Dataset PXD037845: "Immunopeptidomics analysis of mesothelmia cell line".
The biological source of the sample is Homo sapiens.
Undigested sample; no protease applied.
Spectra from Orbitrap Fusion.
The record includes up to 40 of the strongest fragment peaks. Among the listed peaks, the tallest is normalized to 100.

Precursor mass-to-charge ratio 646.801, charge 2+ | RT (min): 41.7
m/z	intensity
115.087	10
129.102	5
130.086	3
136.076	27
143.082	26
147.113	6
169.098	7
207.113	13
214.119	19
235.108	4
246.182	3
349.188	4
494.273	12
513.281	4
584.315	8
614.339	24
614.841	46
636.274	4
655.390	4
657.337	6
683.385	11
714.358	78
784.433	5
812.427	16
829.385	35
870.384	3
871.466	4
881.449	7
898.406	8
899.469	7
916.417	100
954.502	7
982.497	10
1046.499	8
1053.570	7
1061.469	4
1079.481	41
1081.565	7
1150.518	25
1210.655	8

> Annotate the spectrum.
494.273 y4+
657.337 y5+
714.358 y6+
829.385 y7+
916.417 y8+
1079.481 y9+
1150.518 y10+
143.082 b2+
214.119 b3+
898.406 y8-H2O+
1061.469 y9-H2O+
115.087 a2+
207.113 internal-AY-CO
235.108 internal-AY
136.076 imm(Y)

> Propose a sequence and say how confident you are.
AAAYSDGYGRVY [confident]
Probably co-isolated: RVQEAVESM[+15.9949]VK, charge 2, m/z 646.34; its peaks: y1+ 147.113, y2+ 246.182, b4+ 513.281, b5+ 584.315, b6+ 683.385, b7+ 812.427, b9+ 1046.499